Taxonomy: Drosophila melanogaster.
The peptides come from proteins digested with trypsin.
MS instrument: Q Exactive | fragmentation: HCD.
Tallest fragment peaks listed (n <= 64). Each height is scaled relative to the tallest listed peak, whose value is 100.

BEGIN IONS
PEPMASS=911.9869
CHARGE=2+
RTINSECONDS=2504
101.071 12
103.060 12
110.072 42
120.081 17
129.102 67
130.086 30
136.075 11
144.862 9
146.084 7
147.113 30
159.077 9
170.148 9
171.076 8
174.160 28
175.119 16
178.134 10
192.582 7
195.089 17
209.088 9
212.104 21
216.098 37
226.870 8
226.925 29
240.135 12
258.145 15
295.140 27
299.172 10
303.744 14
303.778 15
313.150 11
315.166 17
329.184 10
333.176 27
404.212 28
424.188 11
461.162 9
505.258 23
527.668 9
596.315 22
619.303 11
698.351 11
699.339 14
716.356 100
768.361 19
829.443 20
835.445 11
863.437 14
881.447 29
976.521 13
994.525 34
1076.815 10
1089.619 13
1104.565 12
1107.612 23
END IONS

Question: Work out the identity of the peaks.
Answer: 110.072 -> imm H; 129.102 -> y1-H2O; 130.086 -> y1-NH3; 147.113 -> y1; 159.077 -> internal-GT; 195.089 -> internal-GH; 212.104 -> internal-PN; 216.098 -> internal-NT; 240.135 -> b3-H2O; 258.145 -> b3; 295.140 -> internal-PNT-H2O; 313.150 -> internal-PNT; 315.166 -> y3-H2O; 333.176 -> y3; 404.212 -> y4; 505.258 -> y5; 619.303 -> y6; 698.351 -> y7-H2O; 716.356 -> y7; 768.361 -> b9; 829.443 -> y8; 863.437 -> b10-H2O; 881.447 -> b10; 976.521 -> b11-H2O; 994.525 -> b11; 1107.612 -> b12

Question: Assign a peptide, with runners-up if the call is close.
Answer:
#1 ISGTAGHGSLLLPNTAGEK, near certain

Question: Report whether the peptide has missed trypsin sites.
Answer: Zero.

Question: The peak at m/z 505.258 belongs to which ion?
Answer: Ion: y5. m/z: 505.258. Corresponds to the last 5 residues (TAGEK), charge 1+.

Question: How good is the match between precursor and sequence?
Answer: Since the calculated m/z is 911.9865, the error works out to +0.4 ppm.